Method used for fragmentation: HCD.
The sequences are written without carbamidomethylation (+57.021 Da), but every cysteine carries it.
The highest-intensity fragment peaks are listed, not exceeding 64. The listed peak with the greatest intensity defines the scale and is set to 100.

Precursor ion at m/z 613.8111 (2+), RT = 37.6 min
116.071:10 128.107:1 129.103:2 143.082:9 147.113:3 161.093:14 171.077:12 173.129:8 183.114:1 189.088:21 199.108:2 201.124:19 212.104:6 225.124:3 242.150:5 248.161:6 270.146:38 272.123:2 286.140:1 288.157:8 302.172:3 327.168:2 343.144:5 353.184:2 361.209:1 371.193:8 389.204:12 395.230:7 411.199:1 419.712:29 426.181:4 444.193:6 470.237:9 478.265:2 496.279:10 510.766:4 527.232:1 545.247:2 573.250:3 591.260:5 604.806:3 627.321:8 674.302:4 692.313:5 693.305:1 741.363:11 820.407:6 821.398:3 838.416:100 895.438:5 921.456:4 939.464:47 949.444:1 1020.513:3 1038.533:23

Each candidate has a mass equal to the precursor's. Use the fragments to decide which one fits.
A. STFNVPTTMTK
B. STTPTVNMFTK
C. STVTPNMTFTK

(C)

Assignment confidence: very high, 99%
Assignments: 147.113 is y1, 248.161 is y2, 395.230 is y3, 496.279 is y4, 627.321 is y5, 741.363 is y6, 838.416 is y7, 419.712 is y7++, 939.464 is y8, 470.237 is y8++, 1038.533 is y9, 189.088 is b2, 288.157 is b3, 389.204 is b4, 129.103 is y1-H2O, 478.265 is y4-H2O, 820.407 is y7-H2O, 411.199 is y7-NH3++, 921.456 is y8-H2O, 1020.513 is y9-H2O, 510.766 is y9-H2O++, 171.077 is b2-H2O, 270.146 is b3-H2O, 371.193 is b4-H2O, 161.093 is a2, 361.209 is a4, 604.806 is prec-H2O++, 173.129 is internal-TV-CO, 183.114 is internal-TV-H2O, 199.108 is internal-TP, 201.124 is internal-TV, 212.104 is internal-PN, 302.172 is internal-TVT, 343.144 is internal-PNM, 444.193 is internal-TPNM, 591.260 is internal-PNMTF, 692.313 is internal-PNMTFT